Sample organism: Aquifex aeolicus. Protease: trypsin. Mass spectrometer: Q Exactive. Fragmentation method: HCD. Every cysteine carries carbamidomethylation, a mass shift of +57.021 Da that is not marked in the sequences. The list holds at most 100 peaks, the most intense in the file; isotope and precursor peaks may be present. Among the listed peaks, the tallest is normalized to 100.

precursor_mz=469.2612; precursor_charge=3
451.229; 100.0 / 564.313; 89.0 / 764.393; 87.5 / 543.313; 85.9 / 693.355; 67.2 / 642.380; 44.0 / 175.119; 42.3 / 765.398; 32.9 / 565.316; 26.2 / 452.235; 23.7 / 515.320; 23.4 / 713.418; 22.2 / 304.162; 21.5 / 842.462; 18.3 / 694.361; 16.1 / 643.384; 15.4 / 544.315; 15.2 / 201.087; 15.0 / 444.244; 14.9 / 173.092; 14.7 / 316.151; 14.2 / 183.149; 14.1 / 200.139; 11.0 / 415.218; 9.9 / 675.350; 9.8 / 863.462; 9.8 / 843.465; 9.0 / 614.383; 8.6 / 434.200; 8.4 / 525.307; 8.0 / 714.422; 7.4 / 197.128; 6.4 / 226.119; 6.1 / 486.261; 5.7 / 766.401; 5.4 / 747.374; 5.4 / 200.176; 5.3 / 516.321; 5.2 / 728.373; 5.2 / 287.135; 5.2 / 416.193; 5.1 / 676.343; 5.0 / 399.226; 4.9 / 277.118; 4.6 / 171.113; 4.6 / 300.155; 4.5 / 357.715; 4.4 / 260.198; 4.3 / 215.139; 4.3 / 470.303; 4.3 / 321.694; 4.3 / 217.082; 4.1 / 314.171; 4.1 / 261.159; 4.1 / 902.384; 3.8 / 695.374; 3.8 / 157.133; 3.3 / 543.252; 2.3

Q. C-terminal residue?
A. R (arginine).

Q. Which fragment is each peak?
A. 171.113 (internal VA); 173.092 (internal AE-28); 175.119 (y1); 200.176 (a2); 201.087 (internal AE); 217.082 (internal SE); 226.119 (y3^2+); 261.159 (internal IF); 277.118 (internal FE); 287.135 (y2-17); 300.155 (internal VAE); 304.162 (y2); 314.171 (internal AEI); 316.151 (internal VSE); 321.694 (b6^2+); 399.226 (internal EVVA); 415.218 (internal VSEV); 434.200 (y3-17); 444.244 (b4); 451.229 (y3); 452.235 (y3 13C); 515.320 (a5); 516.321 (a5 13C); 525.307 (b5-18); 543.313 (b5); 544.315 (b5 13C); 564.313 (y4); 565.316 (y4 13C); 614.383 (a6); 642.380 (b6); 643.384 (b6 13C); 675.350 (y5-18); 693.355 (y5); 694.361 (y5 13C); 713.418 (b7); 714.422 (b7 13C); 764.393 (y6); 765.398 (y6 13C); 766.401 (y6 13C2); 842.462 (b8); 843.465 (b8 13C); 863.462 (y7)

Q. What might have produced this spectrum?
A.
- KVSEVVAEIFER (very high)

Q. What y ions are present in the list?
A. y1, y2, y3, y4, y5, y6 and y7.

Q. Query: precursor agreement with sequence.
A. That is an error of +0.3 ppm, since the calculated m/z is 469.2610.

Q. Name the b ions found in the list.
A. b4, b5, b6, b7 and b8.

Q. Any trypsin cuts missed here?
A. The peptide has 1, after K1.